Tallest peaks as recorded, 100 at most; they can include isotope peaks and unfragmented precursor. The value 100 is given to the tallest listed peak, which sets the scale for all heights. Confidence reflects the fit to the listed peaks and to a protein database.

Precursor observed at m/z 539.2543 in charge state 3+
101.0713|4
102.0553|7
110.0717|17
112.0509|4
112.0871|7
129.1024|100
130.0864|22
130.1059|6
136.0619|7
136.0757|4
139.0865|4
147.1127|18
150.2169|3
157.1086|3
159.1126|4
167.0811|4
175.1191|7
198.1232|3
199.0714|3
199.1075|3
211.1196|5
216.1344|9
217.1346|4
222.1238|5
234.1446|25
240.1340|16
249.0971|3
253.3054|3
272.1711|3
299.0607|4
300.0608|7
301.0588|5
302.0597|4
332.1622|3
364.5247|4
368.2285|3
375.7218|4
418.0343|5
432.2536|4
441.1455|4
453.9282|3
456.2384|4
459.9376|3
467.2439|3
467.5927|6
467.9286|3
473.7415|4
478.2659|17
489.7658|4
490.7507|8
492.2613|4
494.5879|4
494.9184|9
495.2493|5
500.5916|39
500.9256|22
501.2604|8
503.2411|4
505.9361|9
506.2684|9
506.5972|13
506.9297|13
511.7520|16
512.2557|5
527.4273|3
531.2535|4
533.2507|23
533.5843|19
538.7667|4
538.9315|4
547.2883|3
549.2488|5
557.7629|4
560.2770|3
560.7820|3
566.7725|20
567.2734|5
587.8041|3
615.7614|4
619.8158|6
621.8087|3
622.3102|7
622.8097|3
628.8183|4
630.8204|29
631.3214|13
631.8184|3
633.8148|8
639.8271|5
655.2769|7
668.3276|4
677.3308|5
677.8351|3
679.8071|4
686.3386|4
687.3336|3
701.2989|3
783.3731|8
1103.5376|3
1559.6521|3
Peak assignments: 101.0713 imm. Q, 102.0553 a_1, 112.0871 imm. R-NH3, 129.1024 y_1-H2O, 130.0864 y_1-NH3, 130.1059 y_1-H2O M+1, 147.1127 y_1, 216.1344 y_2-H2O, 234.1446 y_2, 240.1340 b_2-H2O, 332.1622 int. PFS, 368.2285 b_3-H2O, 473.7415 y_8-H3PO4²⁺, 478.2659 y_4, 506.5972 parent-H3PO4³⁺, 506.9297 parent-H3PO4³⁺ M+1, 531.2535 y_9-H3PO4²⁺, 533.2507 parent-H2O³⁺, 533.5843 parent-H2O³⁺ M+1, 547.2883 y_5-H3PO4, 566.7725 y_10-H3PO4²⁺, 567.2734 y_10-H3PO4²⁺ M+1, 615.7614 y_10²⁺, 630.8204 y_11-H3PO4²⁺, 631.3214 y_11-H3PO4²⁺ M+1, 631.8184 y_11-H3PO4²⁺ M+2, 679.8071 y_11²⁺, 686.3386 b_12-H3PO4²⁺
Proposed peptides:
* EKKADRDQS(ph)PFSK, almost certain
Modified residues: phosphorylation on S9; Chemical formula: C65H107N20O26P; Mass error: +0.5 ppm; Backbone bonds with an ion: 5 of 12; Protein: Peptidyl-prolyl cis-trans isomerase G (PPIG, Q13427); Residues: 679-691; Stretches of unproven order: E1-K2, A4-S9, P10-F11

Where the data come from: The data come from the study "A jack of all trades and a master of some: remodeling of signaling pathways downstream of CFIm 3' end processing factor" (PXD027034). The biological material was derived from Homo sapiens. Sample conditions: material: cultured cells (cell line). What were the spectra measured on? Q Exactive HF.